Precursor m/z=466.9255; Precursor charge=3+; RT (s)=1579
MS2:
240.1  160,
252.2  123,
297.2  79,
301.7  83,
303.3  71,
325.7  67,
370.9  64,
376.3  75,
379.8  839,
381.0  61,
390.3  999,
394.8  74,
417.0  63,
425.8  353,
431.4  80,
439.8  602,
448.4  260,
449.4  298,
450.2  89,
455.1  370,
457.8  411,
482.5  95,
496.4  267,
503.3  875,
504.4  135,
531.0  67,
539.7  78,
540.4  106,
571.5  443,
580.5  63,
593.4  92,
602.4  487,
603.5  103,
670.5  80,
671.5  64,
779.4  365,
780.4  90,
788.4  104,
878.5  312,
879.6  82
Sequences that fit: {"EKPQQGEVISVGK": "99%"}
Modifications: none
Molecular formula: C60H103N17O21
Mass error: +2.3 ppm
Intensity explained: 52%
Bond coverage: 6 of 12
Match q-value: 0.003
Precursor neutral mass: 1397.755 Da
Peak annotations:
240.1: b2-H2O
252.2: y5²⁺
301.7: y6²⁺
303.3: y3
325.7: b6-H2O²⁺
390.3: y4
394.8: y8²⁺
439.8: b8-H2O²⁺
496.4: b9-H2O²⁺
503.3: y5
504.4: y5 13C
539.7: b10-H2O²⁺
571.5: y11²⁺
593.4: b5-H2O
602.4: y6
603.5: y6 13C
788.4: y8

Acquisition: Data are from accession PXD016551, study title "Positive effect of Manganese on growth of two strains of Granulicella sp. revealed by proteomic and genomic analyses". organism=Granulicella sp. Enzymatic digestion was performed using trypsin. Instrument: LTQ Orbitrap Velos, CID. Fragments were measured at unit resolution, so match them within 0.5 m/z.